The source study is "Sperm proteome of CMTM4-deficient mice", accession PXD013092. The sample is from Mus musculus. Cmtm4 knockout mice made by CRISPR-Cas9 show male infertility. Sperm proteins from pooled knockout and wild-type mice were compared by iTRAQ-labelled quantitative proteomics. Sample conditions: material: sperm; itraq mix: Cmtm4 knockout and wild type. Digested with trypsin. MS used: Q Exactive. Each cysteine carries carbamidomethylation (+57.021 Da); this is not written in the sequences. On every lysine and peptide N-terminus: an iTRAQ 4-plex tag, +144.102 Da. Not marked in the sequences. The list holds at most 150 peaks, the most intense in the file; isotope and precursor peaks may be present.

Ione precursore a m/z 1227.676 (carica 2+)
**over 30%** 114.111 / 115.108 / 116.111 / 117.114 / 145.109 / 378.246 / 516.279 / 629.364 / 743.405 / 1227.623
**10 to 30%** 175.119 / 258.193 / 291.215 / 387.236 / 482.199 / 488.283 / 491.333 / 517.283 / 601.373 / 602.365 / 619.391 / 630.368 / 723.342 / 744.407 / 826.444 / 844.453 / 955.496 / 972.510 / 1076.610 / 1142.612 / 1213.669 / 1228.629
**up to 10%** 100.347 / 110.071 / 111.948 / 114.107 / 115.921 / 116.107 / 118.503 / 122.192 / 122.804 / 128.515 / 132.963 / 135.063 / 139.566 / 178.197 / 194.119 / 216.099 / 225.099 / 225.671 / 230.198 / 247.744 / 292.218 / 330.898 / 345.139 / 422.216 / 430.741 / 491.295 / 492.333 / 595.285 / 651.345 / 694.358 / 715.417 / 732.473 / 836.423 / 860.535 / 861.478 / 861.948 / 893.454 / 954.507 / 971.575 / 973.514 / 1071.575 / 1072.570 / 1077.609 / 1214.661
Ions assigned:
m/z 291.215: y(1)
m/z 378.246: y(2)
m/z 491.333: y(3)
m/z 619.391: y(4)
m/z 732.473: y(5)
m/z 860.535: y(6)
m/z 1076.610: y(8)
m/z 1213.669: y(9)
m/z 258.193: b(1)
m/z 387.236: b(2)
m/z 516.279: b(3)
m/z 629.364: b(4)
m/z 743.405: b(5)
m/z 844.453: b(6)
m/z 972.510: b(7)
m/z 1071.575: b(8)
m/z 1142.612: b(9)
m/z 861.948: b(14)^2
m/z 601.373: y(4)-H2O
m/z 602.365: y(4)-NH3
m/z 971.575: y(7)-H2O
m/z 826.444: b(6)-H2O
m/z 954.507: b(7)-H2O
m/z 955.496: b(7)-NH3
m/z 230.198: a(1)
m/z 488.283: a(3)
m/z 216.099: internal NT
m/z 225.099: internal HS
m/z 345.139: internal SEQ
m/z 482.199: internal HSEQ
m/z 110.071: Imm-H
m/z 145.109: intact tag
m/z 114.107: reporter ion
m/z 114.111: reporter ion
m/z 115.108: reporter ion
m/z 116.107: reporter ion
m/z 116.111: reporter ion
m/z 117.114: reporter ion
m/z 292.218: y(1) 13C
m/z 492.333: y(3) 13C
m/z 517.283: b(3) 13C
m/z 630.368: b(4) 13C
m/z 744.407: b(5) 13C
m/z 973.514: b(7) 13C
m/z 1072.570: b(8) 13C
m/z 1077.609: y(8) 13C
Matches: {"IEELNTQVAVHSEQIQISK": "99%"}
Elemental formula: C101[13C]6H180N28[15N]2O35
Bond coverage: 17 of 18
From protein: Keratin, type I cytoskeletal 19 (Krt19, P19001)
Order taken from the database: S12-E13